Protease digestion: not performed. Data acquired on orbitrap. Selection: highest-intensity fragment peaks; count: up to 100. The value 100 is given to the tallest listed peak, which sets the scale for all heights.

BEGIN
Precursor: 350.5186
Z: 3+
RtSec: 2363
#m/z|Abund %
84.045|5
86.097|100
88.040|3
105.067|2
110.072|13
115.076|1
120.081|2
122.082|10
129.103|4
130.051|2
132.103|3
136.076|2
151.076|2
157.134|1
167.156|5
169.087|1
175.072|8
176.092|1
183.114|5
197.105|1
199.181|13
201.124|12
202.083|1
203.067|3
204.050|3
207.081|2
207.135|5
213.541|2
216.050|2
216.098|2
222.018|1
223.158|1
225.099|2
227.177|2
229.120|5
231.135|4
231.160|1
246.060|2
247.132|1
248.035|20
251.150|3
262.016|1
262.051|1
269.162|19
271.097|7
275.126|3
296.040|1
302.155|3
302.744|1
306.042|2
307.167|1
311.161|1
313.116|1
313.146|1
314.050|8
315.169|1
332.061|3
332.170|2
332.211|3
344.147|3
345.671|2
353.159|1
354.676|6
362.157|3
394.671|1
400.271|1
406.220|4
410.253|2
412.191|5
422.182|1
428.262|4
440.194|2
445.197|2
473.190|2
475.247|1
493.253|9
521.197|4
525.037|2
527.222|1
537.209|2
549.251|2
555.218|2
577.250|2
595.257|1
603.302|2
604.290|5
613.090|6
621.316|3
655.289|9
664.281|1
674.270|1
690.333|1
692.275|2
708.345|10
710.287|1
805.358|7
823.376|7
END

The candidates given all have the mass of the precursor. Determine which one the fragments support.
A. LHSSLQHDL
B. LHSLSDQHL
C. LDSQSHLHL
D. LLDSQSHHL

Pick D, LLDSQSHHL. Match counts for b and y ions: 3 for A, 3 for B, 3 for C and 12 for D.

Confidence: 0.99
Explained peaks: 86.097 Imm-L/I | 269.162 y2 | 199.181 a2 | 110.072 Imm-H | 201.124 internal-LD-CO | 708.345 y6 | 493.253 y4 | 175.072 internal-DS-CO | 823.376 y7 | 805.358 y7-H2O | 354.676 y6++ | 229.120 internal-LD | 84.045 Imm-Q-NH3 | 604.290 y5-NH3 | 412.191 y7++ | 406.220 y3 | 88.040 Imm-D | 132.103 y1 | 275.126 internal-HH | 362.157 internal-SHH | 203.067 internal-DS | 251.150 y2-H2O | 621.316 y5 | 344.147 internal-SHH-H2O | 302.155 y5-H2O++ | 216.098 internal-SQ | 440.194 internal-SQSH | 603.302 y5-H2O | 227.177 b2 | 225.099 internal-SH | 345.671 y6-H2O++ | 690.333 y6-H2O | 311.161 y5++ | 475.247 y4-H2O | 197.105 internal-SH-CO | 247.132 y4++ | 353.159 internal-QSH